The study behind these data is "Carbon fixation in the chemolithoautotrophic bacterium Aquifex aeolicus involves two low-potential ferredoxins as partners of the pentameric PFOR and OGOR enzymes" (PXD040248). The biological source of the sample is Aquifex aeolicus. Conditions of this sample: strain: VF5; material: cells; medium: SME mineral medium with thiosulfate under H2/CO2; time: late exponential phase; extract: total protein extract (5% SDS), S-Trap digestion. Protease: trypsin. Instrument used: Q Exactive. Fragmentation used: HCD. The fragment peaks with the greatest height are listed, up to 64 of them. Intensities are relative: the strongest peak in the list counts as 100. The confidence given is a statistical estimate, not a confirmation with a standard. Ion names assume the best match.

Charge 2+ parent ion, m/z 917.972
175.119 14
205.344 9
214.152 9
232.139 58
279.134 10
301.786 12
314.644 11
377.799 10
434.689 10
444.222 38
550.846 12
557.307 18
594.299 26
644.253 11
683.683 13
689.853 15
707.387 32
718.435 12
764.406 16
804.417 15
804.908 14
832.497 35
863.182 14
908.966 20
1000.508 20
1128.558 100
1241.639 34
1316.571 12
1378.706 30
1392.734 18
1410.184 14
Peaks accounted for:
y1: 175.119
y2: 232.139
y4: 444.222
y5: 557.307
y9: 1000.508
y11: 1128.558
y12: 1241.639
y13: 1378.706
y13^2+: 689.853
y15^2+: 804.417
b6: 594.299
b7: 707.387
b8: 764.406
parent-H2O^2+: 908.966
Interpretation: GGITQHIGASQVELPDGR, probability 99%
Mods: none | Elemental formula: C77H127N25O27 | Monoisotopic mass: 1833.9333 Da | Backbone bonds with an ion: 10 of 17 | Protein: Translation initiation factor IF-2 (infB, O67825) | Protein positions: 339-356 | Precursor neutral mass: 1833.929 Da | Residues the ladder does not order: G1-I3, T4-Q5, S10-E13, P15-D16